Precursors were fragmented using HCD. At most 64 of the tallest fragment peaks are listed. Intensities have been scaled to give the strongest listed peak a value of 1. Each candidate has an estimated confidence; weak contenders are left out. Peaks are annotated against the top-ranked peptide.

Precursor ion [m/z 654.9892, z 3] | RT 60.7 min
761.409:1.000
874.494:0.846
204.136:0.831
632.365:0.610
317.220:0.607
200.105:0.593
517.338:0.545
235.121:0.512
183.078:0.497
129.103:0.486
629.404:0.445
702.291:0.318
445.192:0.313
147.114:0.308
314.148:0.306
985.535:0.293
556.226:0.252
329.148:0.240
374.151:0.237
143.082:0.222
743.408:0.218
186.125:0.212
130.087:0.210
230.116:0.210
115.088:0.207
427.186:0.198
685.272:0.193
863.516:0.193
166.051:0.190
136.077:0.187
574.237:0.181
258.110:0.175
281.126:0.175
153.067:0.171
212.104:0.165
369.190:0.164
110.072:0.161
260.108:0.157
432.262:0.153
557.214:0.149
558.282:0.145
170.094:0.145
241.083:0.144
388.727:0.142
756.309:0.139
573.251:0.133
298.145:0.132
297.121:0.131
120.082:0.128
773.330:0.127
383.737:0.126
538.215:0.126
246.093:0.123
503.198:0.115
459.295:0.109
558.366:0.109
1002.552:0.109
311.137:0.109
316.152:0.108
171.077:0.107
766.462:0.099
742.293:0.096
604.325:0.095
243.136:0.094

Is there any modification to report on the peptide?
No, nothing to report.

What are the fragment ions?
y1 147.114, y2 204.136, y3 317.220, y5 517.338, y6 632.365, y7 761.409, y8 874.494, y9 1002.552, b2 200.105, b3 314.148, b4 445.192, b5 573.251, b6 702.291, b7 773.330, y1-H2O 129.103, y1-NH3 130.087, y2-H2O 186.125, y9-NH3 985.535, b2-NH3 183.078, b3-NH3 297.121, b5-NH3 556.226, b6-NH3 685.272, b7-NH3 756.309, int. TQ-H2O 212.104, int. TQ 230.116, int. LE 243.136, int. NM 246.093, int. QE 258.110, int. MQ 260.108, int. QEA-H2O 311.137, int. DSL 316.152, int. QEA 329.148, int. QNM 374.151, int. NMQE 503.198

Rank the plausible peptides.
AQNMQEASTQLEDSLLGK
ID confidence: high
Other candidates: none in contention

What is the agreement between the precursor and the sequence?
The deviation from the calculated m/z of 654.9861 is +4.8 ppm.

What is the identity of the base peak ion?
m/z 761.409 is due to y7, that is, the last 7 residues (EDSLLGK), charge 1+.

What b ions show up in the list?
b2, b3, b4, b5, b6 and b7.